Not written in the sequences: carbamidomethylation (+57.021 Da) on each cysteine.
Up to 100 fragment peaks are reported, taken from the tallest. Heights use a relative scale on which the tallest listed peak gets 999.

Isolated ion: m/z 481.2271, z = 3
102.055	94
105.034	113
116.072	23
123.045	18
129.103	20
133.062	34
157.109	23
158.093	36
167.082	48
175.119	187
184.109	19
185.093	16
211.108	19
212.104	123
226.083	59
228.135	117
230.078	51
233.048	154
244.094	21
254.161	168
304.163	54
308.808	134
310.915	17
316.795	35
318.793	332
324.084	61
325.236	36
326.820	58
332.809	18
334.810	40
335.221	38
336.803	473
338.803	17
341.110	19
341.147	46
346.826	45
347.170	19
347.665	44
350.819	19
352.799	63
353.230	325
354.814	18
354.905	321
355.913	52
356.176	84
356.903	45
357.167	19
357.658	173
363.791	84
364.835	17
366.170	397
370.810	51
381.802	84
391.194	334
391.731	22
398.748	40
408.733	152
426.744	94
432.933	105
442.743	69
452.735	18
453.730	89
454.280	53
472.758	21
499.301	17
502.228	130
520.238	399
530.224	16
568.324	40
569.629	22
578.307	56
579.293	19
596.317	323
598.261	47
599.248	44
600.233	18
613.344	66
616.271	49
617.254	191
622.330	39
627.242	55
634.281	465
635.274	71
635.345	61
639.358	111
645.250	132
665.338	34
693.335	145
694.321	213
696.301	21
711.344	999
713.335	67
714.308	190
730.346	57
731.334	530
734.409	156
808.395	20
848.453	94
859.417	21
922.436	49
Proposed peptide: RPVENDPNESER, very high
Modified residues: none | Monoisotopic mass: 1440.6593 Da | Precursor mass error: +0.1 ppm | Matched intensity: 58% | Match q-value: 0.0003
Fragment matches: 102.055 immonium E, 157.109 y1-H2O, 158.093 y1-NH3, 175.119 y1, 184.109 internal PN-CO, 212.104 internal PN, 226.083 internal EN-H2O, 230.078 internal ND, 244.094 internal EN, 254.161 b2, 304.163 y2, 325.236 a3, 335.221 b3-H2O, 341.147 internal PNE, 347.170 b6-H2O(2+), 347.665 b6-NH3(2+), 353.230 b3, 356.176 b6(2+), 357.167 y6-H2O(2+), 357.658 y6-NH3(2+), 366.170 y6(2+), 391.194 y3, 502.228 y4-H2O, 520.238 y4, 568.324 a5, 578.307 b5-H2O, 579.293 b5-NH3, 596.317 b5, 616.271 y5-H2O, 617.254 y5-NH3, 634.281 y5, 693.335 b6-H2O, 694.321 b6-NH3, 711.344 b6, 714.308 y6-NH3, 731.334 y6, 808.395 b7, 922.436 b8

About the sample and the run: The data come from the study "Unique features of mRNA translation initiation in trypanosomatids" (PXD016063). Organisms in this study: Leishmania tarentolae and Trypanosoma cruzi strain CL Brener. The study determines the cryo-EM structure of the 43S pre-initiation complex from Trypanosoma cruzi and compares features with mammals. Mass spectrometry identified the protein composition of purified initiation complexes, including a kinetoplastid-specific DDX60-like helicase. The protein sample was treated with trypsin for digestion. Acquisition instrument: Q Exactive.